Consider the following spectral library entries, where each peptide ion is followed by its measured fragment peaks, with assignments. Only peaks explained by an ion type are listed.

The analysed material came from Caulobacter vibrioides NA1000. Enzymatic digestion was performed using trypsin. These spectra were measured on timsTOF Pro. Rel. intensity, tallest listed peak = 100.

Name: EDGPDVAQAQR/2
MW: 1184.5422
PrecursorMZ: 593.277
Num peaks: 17
270.109 5 internal DGP
303.179 10 y2
369.175 5 internal GPDV
374.215 37 y3
485.251 5 y4-17
496.166 49 b5-18
502.275 15 y4
556.288 16 y5-17
573.309 100 y5
595.238 23 b6-18
613.240 12 b6
672.380 37 y6
787.408 21 y7
866.362 4 b9-17
884.459 39 y8
941.482 52 y9
1056.502 11 y10
Probability correct: 0.99